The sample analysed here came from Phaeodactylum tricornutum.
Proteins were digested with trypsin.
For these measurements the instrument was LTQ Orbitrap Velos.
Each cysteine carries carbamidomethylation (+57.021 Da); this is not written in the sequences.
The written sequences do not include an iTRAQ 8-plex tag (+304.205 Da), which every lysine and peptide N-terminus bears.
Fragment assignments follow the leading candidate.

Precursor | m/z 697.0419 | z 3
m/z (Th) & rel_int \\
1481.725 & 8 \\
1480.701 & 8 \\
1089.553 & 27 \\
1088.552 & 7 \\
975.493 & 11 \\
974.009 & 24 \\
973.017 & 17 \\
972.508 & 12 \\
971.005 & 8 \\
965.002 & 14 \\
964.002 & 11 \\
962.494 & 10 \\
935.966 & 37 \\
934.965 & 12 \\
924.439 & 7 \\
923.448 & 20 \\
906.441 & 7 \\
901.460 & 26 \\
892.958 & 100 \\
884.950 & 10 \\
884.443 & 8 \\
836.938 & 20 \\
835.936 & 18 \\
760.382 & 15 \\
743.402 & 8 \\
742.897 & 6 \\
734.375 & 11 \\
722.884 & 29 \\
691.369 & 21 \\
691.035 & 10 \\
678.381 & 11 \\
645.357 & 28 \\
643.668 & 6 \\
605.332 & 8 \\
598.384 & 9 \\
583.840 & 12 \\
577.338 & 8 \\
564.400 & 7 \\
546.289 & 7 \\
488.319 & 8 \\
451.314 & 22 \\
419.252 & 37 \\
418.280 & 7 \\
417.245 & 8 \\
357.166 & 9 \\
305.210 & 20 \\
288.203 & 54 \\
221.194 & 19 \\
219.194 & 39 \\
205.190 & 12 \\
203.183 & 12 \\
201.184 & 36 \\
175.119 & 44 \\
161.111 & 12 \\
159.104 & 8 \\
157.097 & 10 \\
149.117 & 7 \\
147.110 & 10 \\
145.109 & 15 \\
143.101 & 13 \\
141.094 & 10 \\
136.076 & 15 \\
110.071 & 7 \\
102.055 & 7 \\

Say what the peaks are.
immonium E = 102.055, immonium Y = 136.076, y1 = 175.119, y2 = 288.203, intact tag = 305.210, y3 = 417.245, b1 = 419.252, y4 = 546.289, a2 = 577.338, b4++ = 583.840, b2 = 605.332, y5 = 645.357, y8++ = 678.381, precursor-H2O+++ = 691.035, precursor-NH3+++ = 691.369, b6++ = 722.884, b3 = 734.375, y9++ = 742.897, y9++ 13C = 743.402, y6 = 760.382, y10++ = 835.936, b8++ = 836.938, b9-NH3++ = 892.958, b9++ = 901.460, y7 = 923.448

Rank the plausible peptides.
NWEKYDVEELR, almost certain, 99%